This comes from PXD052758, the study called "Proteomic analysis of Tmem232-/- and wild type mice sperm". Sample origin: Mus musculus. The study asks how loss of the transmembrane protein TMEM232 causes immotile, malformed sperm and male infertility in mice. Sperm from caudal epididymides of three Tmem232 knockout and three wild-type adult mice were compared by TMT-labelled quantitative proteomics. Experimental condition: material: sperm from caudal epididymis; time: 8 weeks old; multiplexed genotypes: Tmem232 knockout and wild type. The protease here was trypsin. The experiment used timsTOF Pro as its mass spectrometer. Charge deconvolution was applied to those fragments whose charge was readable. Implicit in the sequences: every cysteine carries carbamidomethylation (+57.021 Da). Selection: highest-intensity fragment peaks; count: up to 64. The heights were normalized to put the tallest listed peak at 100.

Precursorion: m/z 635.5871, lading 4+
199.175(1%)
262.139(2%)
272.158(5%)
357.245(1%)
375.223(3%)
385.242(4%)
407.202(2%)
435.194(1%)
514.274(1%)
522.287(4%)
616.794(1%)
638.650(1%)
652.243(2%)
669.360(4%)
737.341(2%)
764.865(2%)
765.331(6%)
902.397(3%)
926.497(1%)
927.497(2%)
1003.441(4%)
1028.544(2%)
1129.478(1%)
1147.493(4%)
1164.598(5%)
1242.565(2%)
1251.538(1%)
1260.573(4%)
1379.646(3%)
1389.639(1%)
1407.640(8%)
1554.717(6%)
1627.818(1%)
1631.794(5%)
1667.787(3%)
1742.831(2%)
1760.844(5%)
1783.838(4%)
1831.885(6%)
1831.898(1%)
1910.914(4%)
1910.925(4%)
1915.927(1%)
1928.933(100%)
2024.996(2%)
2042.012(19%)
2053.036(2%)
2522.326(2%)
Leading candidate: LLSALLPAEHCGIHTGSLFFIDK 0.99
Modified residues: only the fixed ones; Theoretical neutral mass: 2538.3305 Da; Error: -4.4 ppm; Bonds covered: 13 of 22; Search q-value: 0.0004; Species: Mus musculus; Observed mass: 2538.319 Da; Order not shown by the fragments: L1-A4, H10-I13, G16-L18, D22-K23
Peak assignments: {"y2": 262.14, "y3": 375.22, "y4": 522.29, "y5": 669.36, "y8": 926.50, "y9 2+": 514.27, "y10": 1164.60, "y14": 1631.79, "y15": 1760.84, "y16": 1831.89, "y17": 1928.93, "y18": 2042.01, "b4": 385.24, "y15-H2O": 1742.83, "y17-H2O": 1910.93, "y18-NH3": 2025.00, "internal LSA": 272.16}